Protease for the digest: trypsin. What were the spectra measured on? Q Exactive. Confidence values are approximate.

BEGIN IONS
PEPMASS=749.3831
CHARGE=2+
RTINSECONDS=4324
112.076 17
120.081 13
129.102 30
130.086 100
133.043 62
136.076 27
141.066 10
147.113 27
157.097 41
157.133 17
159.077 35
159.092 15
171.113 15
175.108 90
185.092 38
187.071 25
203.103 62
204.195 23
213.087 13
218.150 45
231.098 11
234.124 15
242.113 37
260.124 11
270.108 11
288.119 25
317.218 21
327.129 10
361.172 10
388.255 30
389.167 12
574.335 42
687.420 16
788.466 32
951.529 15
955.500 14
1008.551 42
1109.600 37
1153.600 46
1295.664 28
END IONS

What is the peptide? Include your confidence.
1. TTGETGYTLWAVAK, secure

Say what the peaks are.
129.102 y1-H2O | 130.086 y1-NH3 | 136.076 imm. Y | 141.066 TG-H2O internal | 147.113 y1 | 159.077 TG internal | 159.092 imm. W | 171.113 AV internal | 175.108 a2 | 185.092 b2-H2O | 187.071 GE internal | 203.103 b2 | 213.087 ET-H2O internal | 218.150 y2 | 231.098 ET internal | 242.113 b3-H2O | 260.124 b3 | 270.108 TGE-H2O internal | 288.119 TGE internal | 317.218 y3 | 361.172 a4 | 388.255 y4 | 389.167 b4 | 574.335 y5 | 687.420 y6 | 788.466 y7 | 951.529 y8 | 1008.551 y9 | 1109.600 y10 | 1295.664 y12

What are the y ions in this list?
y1, y2, y3, y4, y5, y6, y7, y8, y9, y10 and y12.

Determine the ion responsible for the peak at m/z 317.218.
The signal at m/z 317.218 corresponds to y3, namely the last 3 residues (VAK), charge 1+.

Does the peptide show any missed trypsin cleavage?
Count: 0.

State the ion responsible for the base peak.
m/z 130.086 is identified as y1-NH3, representing the last residue (K), charge 1+ after loss of ammonia.